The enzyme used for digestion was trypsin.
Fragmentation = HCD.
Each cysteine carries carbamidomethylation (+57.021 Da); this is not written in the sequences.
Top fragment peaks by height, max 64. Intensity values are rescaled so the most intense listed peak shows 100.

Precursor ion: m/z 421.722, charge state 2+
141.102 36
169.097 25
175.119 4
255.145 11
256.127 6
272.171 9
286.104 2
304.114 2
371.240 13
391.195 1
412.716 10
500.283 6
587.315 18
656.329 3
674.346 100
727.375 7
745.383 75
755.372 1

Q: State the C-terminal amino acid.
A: It is arginine (R).

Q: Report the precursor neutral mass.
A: 841.429 Da, from (m/z − 1.00728) × 2.

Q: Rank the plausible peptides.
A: PASSQ[Deamidated]VPR
How sure: 99%

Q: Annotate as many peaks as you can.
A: 674.346 = y6, 745.383 = y7, 141.102 = a2, 169.097 = b2, 587.315 = y5, 371.240 = y3, 255.145 = y2-17, 412.716 = parent-18^2, 272.171 = y2, 727.375 = y7-18, 500.283 = y4, 256.127 = b3, 175.119 = y1, 304.114 = internal SSQ[Deamidated], 286.104 = internal SSQ[Deamidated]-18

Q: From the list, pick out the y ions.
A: y1, y2, y3, y4, y5, y6 and y7.

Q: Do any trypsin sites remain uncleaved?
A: Zero.

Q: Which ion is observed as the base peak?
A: The peak at m/z 674.346 belongs to y6, i.e. the last 6 residues (SSQVPR), charge 1+.